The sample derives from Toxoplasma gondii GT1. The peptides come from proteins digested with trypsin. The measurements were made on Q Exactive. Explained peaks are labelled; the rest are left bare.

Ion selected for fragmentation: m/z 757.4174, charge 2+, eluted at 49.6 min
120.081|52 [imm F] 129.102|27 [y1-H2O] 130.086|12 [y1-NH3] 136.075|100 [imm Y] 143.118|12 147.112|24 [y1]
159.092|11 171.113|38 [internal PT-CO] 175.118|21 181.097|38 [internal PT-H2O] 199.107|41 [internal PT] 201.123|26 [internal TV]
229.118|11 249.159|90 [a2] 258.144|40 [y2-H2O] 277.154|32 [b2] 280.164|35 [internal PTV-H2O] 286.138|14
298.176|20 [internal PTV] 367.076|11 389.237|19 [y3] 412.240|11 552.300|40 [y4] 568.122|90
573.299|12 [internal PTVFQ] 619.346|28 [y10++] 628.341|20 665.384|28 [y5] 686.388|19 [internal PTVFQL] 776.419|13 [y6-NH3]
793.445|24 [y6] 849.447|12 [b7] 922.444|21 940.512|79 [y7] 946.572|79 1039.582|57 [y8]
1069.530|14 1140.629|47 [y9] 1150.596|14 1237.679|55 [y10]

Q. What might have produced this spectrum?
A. IYPTVFQLYLEK (confidence 0.99)

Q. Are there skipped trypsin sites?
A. No missed sites.

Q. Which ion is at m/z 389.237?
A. m/z 389.237: y3, the last 3 residues (LEK), charge 1+.